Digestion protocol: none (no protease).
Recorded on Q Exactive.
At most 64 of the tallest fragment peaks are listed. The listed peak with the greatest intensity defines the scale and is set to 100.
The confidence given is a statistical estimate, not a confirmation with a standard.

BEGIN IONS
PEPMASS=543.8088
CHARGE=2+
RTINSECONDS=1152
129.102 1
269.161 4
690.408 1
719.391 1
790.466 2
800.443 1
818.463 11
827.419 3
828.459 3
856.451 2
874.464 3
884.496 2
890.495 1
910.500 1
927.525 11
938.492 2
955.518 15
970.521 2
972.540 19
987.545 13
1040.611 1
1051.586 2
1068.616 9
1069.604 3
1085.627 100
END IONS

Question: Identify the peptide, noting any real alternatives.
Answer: VPIRHSQHL (90%)

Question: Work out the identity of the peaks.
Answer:
  269.16 y2
  690.41 b6
  719.39 internal-PIRHSQ
  790.47 a7
  818.46 b7
  890.50 y7
  927.53 a8
  938.49 b8-NH3
  955.52 b8
  970.52 y8-NH3
  987.55 y8

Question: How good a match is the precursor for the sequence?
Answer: The mass error is -5.9 ppm, as the calculated m/z is 543.8120.